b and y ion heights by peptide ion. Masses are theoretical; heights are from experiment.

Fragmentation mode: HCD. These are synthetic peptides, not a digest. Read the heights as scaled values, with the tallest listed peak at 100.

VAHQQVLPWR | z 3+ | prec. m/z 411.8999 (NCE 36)
171.113: 1 (b2)
175.119: 46 (y1)
229.629: 7 (y3 2+)
282.648: 2 (b5 2+)
308.172: 16 (b3)
361.198: 13 (y2)
436.230: 15 (b4)
458.251: 100 (y3)
564.289: 37 (b5)
571.335: 14 (y4)
663.357: 9 (b6)
670.404: 2 (y5)
926.521: 1 (y7)

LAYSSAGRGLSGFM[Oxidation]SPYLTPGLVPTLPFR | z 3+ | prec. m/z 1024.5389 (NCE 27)
175.119: 3 (y1)
185.128: 4 (b2)
365.716: 4 (y6 2+)
415.250: 1 (y7 2+)
419.240: 11 (y3)
435.224: 3 (b4)
548.829: 16 (y10 2+)
599.353: 5 (y11 2+)
707.843: 4 (b14 2+)
730.425: 58 (y6)
751.359: 5 (b15 2+)
785.953: 5 (y14 2+)
799.885: 2 (b16 2+)
806.416: 4 (b8)
829.493: 12 (y7)
863.437: 2 (b9)
881.417: 11 (b17 2+)
937.959: 8 (b18 2+)
942.577: 2 (y8)
976.521: 10 (b10)
976.521: 10 (y17 2+)
988.483: 16 (b19 2+)
999.599: 7 (y9)
1063.553: 5 (b11)
1065.520: 2 (b21 2+)
1096.651: 100 (y10)
1120.575: 2 (b12)
1171.596: 3 (b23 2+)
1197.699: 26 (y11)
1267.643: 6 (b13)
1310.783: 6 (y12)
1319.197: 3 (y25 2+)
1362.713: 4 (y26 2+)
1414.678: 7 (b14)
1501.710: 11 (b15)
1570.899: 4 (y14)
1975.958: 3 (b19)

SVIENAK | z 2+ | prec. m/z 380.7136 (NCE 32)
147.113: 16 (y1)
187.108: 26 (b2)
218.150: 22 (y2)
287.663: 2 (y5 2+)
300.192: 1 (b3)
332.193: 39 (y3)
461.235: 38 (y4)
574.320: 100 (y5)
673.388: 2 (y6)